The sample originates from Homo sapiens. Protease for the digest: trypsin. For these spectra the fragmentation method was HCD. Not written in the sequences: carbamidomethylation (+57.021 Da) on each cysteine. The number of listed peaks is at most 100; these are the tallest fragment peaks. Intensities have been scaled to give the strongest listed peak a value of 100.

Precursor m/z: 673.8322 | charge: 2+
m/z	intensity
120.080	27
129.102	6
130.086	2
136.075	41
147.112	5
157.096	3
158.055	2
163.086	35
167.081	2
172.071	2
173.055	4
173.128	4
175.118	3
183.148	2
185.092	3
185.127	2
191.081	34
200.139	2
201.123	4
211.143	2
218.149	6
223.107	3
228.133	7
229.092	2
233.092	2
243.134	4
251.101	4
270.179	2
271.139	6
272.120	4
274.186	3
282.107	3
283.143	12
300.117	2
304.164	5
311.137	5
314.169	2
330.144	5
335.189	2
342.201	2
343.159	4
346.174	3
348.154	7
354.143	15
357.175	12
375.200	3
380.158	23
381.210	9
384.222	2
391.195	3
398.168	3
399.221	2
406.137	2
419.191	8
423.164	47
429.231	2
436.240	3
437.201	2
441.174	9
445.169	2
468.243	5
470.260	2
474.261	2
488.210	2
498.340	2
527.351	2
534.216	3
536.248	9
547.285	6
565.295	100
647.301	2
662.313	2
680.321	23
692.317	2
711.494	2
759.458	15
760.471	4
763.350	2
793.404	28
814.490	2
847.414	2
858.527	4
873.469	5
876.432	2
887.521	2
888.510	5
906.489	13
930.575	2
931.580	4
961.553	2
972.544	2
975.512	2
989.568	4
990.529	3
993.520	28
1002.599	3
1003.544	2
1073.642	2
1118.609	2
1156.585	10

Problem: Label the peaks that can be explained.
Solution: 565.30 [y5]; 423.16 [b3-H2O]; 136.08 [imm. Y]; 163.09 [a1]; 191.08 [b1]; 993.52 [y9]; 793.40 [y7]; 120.08 [imm. F]; 680.32 [y6]; 354.14 [b2]; 906.49 [y8]; 1156.59 [y10]; 381.21 [y3]; 536.25 [b4-H2O]; 441.17 [b3]; 419.19 [internal-PSYA]; 348.15 [internal-PSY]; 129.10 [y1-H2O]; 218.15 [y2]; 547.29 [y5-H2O]; 468.24 [y4]; 330.14 [internal-PSY-H2O]; 147.11 [y1]; 201.12 [y2-NH3]; 251.10 [internal-YS]; 185.09 [internal-PS]; 282.11 [internal-DPS-H2O]; 223.11 [internal-YS-CO]; 157.10 [internal-PS-CO]; 200.14 [y2-H2O]; 233.09 [internal-YS-H2O]; 130.09 [y1-NH3]; 300.12 [internal-DPS]; 975.51 [y9-H2O]; 429.23 [internal-SLLD]; 342.20 [internal-LLD]; 167.08 [internal-PS-H2O]; 662.31 [y6-H2O]

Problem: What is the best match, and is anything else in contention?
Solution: (+43.01)-FYSLLDPSYAK
Reliability: 99%